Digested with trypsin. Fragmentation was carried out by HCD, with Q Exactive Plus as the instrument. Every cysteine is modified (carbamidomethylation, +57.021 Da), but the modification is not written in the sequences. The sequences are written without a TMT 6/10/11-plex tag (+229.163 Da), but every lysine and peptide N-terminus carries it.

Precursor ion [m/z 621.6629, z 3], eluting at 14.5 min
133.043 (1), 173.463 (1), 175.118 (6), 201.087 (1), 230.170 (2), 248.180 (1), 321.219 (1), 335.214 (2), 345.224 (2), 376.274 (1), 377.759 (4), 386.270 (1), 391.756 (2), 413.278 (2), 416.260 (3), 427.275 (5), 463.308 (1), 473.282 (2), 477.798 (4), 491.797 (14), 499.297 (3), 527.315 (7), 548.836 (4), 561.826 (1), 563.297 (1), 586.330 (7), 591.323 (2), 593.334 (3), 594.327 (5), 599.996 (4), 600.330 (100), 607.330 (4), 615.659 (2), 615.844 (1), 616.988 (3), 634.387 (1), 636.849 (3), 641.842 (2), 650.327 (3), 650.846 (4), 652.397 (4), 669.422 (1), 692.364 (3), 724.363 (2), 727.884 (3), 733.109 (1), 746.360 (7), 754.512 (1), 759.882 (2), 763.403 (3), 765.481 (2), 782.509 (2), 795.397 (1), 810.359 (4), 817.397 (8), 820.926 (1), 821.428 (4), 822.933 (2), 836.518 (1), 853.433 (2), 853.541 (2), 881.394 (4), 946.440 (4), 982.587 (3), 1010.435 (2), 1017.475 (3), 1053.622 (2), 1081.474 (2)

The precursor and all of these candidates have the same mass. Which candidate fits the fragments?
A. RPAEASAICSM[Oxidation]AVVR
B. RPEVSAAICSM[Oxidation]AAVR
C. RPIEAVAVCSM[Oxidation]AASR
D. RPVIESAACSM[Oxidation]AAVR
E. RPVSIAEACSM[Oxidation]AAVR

E = RPVSIAEACSM[Oxidation]AAVR.

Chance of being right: 99%
Fragment annotation: Imm-C(cam) 133.04 | y1+ 175.12 | tag ion 230.17 | b4++ 335.21 | y3+ 345.22 | b1+ 386.27 | b5++ 391.76 | y4+ 416.26 | b6++ 427.28 | b7++ 491.80 | y5-CH4SO+ 499.30 | b8++ 527.32 | y5+ 563.30 | y6-CH4SO+ 586.33 | prec-CH4SO+++ 600.33 | b9++ 607.33 | prec-H2O+++ 615.66 | b10-H2O++ 641.84 | y6+ 650.33 | b10++ 650.85 | b4-NH3+ 652.40 | b4+ 669.42 | b11++ 724.36 | y7-CH4SO+ 746.36 | a5+ 754.51 | b12++ 759.88 | b5-NH3+ 765.48 | b5+ 782.51 | b13++ 795.40 | y7+ 810.36 | y8-CH4SO+ 817.40 | b6-NH3+ 836.52 | b6+ 853.54 | y8+ 881.39 | y9-CH4SO+ 946.44 | b7+ 982.59 | y9+ 1010.44 | y10-CH4SO+ 1017.48 | b8+ 1053.62 | y10+ 1081.47